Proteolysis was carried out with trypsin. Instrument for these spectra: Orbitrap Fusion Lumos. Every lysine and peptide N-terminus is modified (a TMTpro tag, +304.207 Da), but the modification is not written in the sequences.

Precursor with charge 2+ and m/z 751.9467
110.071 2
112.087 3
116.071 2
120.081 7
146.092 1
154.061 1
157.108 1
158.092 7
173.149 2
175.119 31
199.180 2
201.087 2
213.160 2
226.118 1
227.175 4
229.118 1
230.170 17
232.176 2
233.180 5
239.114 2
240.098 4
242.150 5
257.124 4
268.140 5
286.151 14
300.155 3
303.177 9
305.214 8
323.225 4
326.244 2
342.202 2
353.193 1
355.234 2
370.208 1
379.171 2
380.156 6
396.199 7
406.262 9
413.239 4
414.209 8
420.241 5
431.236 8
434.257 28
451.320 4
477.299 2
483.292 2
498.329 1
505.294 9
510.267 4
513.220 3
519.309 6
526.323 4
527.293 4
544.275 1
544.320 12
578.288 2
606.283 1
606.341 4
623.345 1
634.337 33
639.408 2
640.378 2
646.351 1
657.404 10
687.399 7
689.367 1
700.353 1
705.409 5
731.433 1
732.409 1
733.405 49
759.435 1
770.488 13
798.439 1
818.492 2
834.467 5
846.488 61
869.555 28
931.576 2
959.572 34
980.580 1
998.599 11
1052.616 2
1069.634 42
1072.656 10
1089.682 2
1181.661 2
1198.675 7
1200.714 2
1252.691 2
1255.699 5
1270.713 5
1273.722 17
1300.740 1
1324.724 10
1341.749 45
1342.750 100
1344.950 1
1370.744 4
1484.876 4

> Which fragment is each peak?
y1 +R 175.119, y2 +Q 303.177, y3 +Q 431.236, y4 +L 544.320, y5 +L 657.404, y6 +L 770.488, y7 +V 869.555, y8 +E 998.599, y9 +A 1069.634, b1 +E 434.257, b2 +A 505.294, b3 +E 634.337, b4 +V 733.405, b5 +L 846.488, b6 +L 959.572, b7 +L 1072.656, b8 +Q 1200.714, y1-H2O 157.108, y1-NH3 158.092, y2-NH3 286.151, y3-NH3 414.209, y4-NH3 527.293, y5-NH3 640.378, y8-H2O 980.580, y9-NH3 1052.616, a1 406.262, a2 477.299, a3 606.341, a4 705.409, a5 818.492, a6 931.576, internal-LL-CO 199.180, internal-AE 201.087, internal-VL 213.160, internal-LL 227.175, internal-EV 229.118, internal-LQ 242.150, internal-QQ 257.124, internal-AEV 300.155, internal-VLL 326.244, internal-EVL 342.202, internal-LLQ 355.234, internal-LQQ 370.208, internal-AEVL 413.239, internal-LLQQ 483.292, Imm-R-NH3 112.087, whole tag 305.214

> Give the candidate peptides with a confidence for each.
EAEVLLLQQR (very strong, 99%)